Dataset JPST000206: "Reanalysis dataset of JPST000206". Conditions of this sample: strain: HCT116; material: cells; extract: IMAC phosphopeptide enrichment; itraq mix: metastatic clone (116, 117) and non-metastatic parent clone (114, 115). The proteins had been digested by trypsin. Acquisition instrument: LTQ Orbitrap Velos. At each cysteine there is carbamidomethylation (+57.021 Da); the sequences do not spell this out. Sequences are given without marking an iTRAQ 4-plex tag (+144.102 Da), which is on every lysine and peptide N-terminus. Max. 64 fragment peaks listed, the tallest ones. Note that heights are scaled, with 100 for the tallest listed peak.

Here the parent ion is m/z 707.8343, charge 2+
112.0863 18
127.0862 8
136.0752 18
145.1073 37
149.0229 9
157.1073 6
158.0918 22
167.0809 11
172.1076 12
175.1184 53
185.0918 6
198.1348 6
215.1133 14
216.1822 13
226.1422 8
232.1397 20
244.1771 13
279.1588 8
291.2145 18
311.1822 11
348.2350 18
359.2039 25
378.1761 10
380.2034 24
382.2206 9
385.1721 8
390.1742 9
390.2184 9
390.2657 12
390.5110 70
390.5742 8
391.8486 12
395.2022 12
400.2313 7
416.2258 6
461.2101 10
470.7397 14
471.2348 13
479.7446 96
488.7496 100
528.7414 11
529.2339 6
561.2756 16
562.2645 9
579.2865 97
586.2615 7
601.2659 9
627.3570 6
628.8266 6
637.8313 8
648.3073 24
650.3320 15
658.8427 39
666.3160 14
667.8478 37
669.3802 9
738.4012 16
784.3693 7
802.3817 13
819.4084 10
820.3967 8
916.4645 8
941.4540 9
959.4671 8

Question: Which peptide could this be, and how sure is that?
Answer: VDGPRS[+79.9663]PSYGR - firm, 99%

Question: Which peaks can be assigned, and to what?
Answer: 112.0863: R-17 immonium | 136.0752: Y immonium | 145.1073: cleaved tag | 157.1073: y1-18 | 158.0918: y1-17 | 167.0809: int(PS-18) | 175.1184: y1 | 185.0918: int(PS) | 215.1133: y2-17 | 216.1822: a1 | 232.1397: y2 | 244.1771: b1 | 311.1822: int(GPR) | 359.2039: b2 | 378.1761: y3-17 | 395.2022: y3 | 416.2258: b3 | 479.7446: y9-98(2+) | 561.2756: y5-18 | 562.2645: y5-17 | 579.2865: y5 | 648.3073: y6-98 | 658.8427: prec-98(2+) | 669.3802: b5 | 738.4012: b6-98